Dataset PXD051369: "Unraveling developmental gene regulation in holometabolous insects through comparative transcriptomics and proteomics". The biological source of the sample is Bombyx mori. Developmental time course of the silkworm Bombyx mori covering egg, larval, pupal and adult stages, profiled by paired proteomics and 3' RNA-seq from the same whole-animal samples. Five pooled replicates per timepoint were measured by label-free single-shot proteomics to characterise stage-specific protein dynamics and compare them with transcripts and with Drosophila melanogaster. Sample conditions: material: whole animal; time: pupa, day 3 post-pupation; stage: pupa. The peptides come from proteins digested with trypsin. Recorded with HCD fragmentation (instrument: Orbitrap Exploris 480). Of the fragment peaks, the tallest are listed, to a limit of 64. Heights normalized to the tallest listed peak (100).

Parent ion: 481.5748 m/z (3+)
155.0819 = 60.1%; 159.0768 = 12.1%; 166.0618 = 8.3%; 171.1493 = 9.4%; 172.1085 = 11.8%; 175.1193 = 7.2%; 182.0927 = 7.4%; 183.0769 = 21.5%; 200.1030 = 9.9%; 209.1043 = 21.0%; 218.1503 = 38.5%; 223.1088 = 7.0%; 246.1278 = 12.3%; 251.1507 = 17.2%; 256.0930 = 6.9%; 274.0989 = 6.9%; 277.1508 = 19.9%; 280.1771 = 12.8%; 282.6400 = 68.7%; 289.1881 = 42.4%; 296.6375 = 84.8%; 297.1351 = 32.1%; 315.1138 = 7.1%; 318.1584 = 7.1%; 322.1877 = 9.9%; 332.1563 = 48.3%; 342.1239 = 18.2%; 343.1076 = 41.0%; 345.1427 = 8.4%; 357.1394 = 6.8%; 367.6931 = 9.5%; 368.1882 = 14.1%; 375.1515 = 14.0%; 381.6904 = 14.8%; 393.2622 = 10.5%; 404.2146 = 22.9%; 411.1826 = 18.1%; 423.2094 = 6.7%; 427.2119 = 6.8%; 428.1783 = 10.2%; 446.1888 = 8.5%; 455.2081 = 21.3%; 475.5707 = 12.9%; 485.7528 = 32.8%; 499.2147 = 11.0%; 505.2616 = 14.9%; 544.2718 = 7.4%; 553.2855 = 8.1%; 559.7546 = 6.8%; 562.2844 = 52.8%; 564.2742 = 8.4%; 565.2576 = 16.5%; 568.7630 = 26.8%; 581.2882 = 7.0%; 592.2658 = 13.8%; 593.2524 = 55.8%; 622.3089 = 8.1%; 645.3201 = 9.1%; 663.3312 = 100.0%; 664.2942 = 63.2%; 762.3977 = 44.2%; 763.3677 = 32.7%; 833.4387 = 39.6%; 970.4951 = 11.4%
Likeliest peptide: QAC(+57.02)IHAVTGTDAAK - 0.99
PTMs: carbamidomethylation on C3 | Monoisotopic mass: 1441.6984 Da | Error: +2.9 ppm | Intensity explained: 69% | Bond coverage: 10 of 13 | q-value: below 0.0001 | Precursor neutral mass: 1441.703 Da | Order not fixed by the main ion series: Q1-A2, C3-I4, A13-K14
Fragment matches: 159.0768 (TG internal); 172.1085 (a2); 182.0927 (b2-H2O); 183.0769 (b2-NH3); 200.1030 (b2); 209.1043 (HA internal); 218.1503 (y2); 251.1507 (IH internal); 289.1881 (y3); 296.6375 (b5-H2O^2); 322.1877 (IHA internal); 332.1563 (b6-H2O^2); 342.1239 (b3-H2O); 343.1076 (b3-NH3); 345.1427 (GTDA internal); 375.1515 (TGTD internal); 381.6904 (b7-H2O^2); 404.2146 (y4); 411.1826 (C(+57.02)IH internal); 455.2081 (b4-H2O); 475.5707 (precursor-H2O^3); 485.7528 (y10^2); 505.2616 (y5); 544.2718 (y6-H2O); 562.2844 (y6); 568.7630 (b11-H2O^2); 592.2658 (b5-H2O); 593.2524 (b5-NH3); 622.3089 (y12^2); 645.3201 (y7-H2O); 663.3312 (y7); 664.2942 (b6-NH3); 762.3977 (y8); 833.4387 (y9); 970.4951 (y10)